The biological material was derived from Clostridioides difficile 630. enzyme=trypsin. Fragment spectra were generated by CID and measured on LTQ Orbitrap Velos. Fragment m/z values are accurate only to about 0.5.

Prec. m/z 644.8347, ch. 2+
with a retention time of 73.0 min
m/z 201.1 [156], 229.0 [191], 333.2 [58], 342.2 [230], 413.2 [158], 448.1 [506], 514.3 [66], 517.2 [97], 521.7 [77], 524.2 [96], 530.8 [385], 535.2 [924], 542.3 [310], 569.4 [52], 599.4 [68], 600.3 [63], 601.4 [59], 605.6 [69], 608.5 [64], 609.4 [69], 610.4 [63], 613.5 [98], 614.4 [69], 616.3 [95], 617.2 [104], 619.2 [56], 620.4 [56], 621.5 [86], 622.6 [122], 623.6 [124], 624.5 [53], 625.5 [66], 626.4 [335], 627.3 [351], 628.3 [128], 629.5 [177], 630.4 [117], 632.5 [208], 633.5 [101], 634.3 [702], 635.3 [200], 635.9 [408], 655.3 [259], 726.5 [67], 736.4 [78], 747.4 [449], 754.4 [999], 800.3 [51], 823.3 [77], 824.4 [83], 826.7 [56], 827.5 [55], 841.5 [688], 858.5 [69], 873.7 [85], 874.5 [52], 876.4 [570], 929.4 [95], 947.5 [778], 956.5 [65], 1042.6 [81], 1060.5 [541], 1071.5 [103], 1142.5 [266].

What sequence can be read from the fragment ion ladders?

Neutral precursor mass: 1287.655 Da, from m/z 644.8347 at charge 2+.

y ladder as read from the C-terminus, with water plus a proton (19.018) as the base:
y? 333.2: +314.2 = a gap, perhaps K/Q + W
y? 448.1: +114.9 = D
y? 535.2: +87.1 = S
y? 634.3: +99.1 = V
y? 747.4: +113.1 = L/I
y? 876.4: +129.0 = E
y? 947.5: +71.1 = A
y? 1060.5: +113.0 = L/I
From the last y ion to the intact peptide (MH+): 228.2 = a gap, perhaps D + L/I, or E + V, or M + P, or N + N

b series, N-terminal residue first, counted from a proton (1.007):
b2 229.0: +228.0 = a gap, perhaps D + L/I, or E + V, or M + P, or N + N
b3 342.2: +113.2 = L/I
b4 413.2: +71.0 = A
b5 542.3: +129.1 = E
b6 655.3: +113.0 = L/I
b7 754.4: +99.1 = V
b8 841.5: +87.1 = S
b9 956.5: +115.0 = D
b10 1071.5: +115.0 = D
b11 1142.5: +71.0 = A
Delta mass, final b ion to full peptide (MH+ minus water): 128.2 = K/Q

Reading, N- to C-terminus: <228.0>LAELVSDDA(K/Q) (unresolved stretches are given as masses). L stands for leucine or isoleucine, which have the same mass.

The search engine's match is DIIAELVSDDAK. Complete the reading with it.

DI accounts for the 228.0 gap (calc. 228.111).
The peptide's calculated mass is 1287.656 Da.

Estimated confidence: 99%
Explained peaks: 754.4 b7+ | 535.2 y5+ | 947.5 y9+ | 634.3 y6+ | 841.5 b8+ | 876.4 y8+ | 1060.5 y10+ | 448.1 y4+ | 747.4 y7+ | 635.9 precursor-H2O++ | 530.8 y10++ | 542.3 b5+ | 1142.5 b11+ | 655.3 b6+ | 342.2 b3+ | 635.3 y6+ isotope | 229.0 b2+ | 413.2 b4+ | 201.1 a2+ or y2-NH3+ | 617.2 y6-NH3+ | 1071.5 b10+ | 517.2 y5-H2O+ | 524.2 b5-H2O+ | 616.3 y6-H2O+ | 929.4 y9-H2O+ | 1042.6 y10-H2O+ | 736.4 b7-H2O+ | 521.7 y10-H2O++ | 823.3 b8-H2O+ | 858.5 y8-H2O+ | 514.3 a5+ | 956.5 b9+ | 333.2 y3+